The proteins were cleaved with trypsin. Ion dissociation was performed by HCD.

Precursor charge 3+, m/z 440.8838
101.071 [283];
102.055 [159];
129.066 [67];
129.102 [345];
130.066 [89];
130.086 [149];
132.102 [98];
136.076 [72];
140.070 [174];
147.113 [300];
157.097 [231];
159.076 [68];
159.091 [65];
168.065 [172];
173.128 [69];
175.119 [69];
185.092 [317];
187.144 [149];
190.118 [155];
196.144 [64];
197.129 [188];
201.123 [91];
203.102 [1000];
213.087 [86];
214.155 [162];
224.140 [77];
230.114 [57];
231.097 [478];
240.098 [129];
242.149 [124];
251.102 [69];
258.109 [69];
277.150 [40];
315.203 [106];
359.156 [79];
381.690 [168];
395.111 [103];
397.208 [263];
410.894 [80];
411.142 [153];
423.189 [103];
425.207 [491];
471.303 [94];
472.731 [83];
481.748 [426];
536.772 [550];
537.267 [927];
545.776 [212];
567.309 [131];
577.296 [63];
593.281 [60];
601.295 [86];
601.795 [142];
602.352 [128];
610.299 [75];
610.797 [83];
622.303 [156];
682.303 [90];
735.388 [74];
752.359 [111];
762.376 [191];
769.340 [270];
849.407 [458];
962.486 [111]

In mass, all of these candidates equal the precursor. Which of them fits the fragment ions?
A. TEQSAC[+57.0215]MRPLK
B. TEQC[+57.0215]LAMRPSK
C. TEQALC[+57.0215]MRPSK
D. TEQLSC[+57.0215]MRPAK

Answer: D, TEQLSC[+57.0215]MRPAK.

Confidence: 99%
Peak identities: y1 147.113; y3 315.203; y4 471.303; y6 762.376; y6++ 381.690; y7 849.407; y7++ 425.207; y8 962.486; y8++ 481.748; y9++ 545.776; y10++ 610.299; b2 231.097; b3 359.156; y1-H2O 129.102; y1-NH3 130.086; y2-NH3 201.123; y9-H2O++ 536.772; y9-NH3++ 537.267; y10-H2O++ 601.295; b2-H2O 213.087; a2 203.102; internal-QL-CO 214.155; internal-EQ-CO 230.114; internal-EQ-H2O 240.098; internal-QL 242.149; internal-EQ 258.109; immonium Q 101.071; immonium E 102.055; y10++ isotope 610.797